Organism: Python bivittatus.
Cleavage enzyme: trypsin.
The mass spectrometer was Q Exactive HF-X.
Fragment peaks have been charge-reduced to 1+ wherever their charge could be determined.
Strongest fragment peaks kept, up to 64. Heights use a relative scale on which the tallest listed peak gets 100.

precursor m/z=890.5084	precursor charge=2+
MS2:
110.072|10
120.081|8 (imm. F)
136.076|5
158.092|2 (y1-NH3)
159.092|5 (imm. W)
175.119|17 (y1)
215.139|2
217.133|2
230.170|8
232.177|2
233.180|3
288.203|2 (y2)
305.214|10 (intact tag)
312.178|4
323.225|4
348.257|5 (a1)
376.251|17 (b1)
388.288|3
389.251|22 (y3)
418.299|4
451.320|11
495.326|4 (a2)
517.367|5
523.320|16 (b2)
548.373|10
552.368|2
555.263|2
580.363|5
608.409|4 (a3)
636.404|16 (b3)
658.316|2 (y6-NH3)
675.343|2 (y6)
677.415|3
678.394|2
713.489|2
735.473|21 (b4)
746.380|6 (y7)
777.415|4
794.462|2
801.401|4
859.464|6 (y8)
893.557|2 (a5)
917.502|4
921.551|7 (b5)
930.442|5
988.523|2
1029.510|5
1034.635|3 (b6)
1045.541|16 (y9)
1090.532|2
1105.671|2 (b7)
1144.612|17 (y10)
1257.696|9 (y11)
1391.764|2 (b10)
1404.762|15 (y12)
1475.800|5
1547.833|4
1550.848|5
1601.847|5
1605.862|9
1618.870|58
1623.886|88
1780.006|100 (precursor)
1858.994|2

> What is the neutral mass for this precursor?
1779.002 Da = 2 × (m/z − 1.00728).

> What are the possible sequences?
[+304.2071]-AFIVWLANGDTLR - 0.99

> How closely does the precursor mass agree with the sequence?
Referenced to the computed m/z of 890.5075, the error is +1.0 ppm.

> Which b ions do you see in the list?
b1, b2, b3, b4, b5, b6, b7 and b10.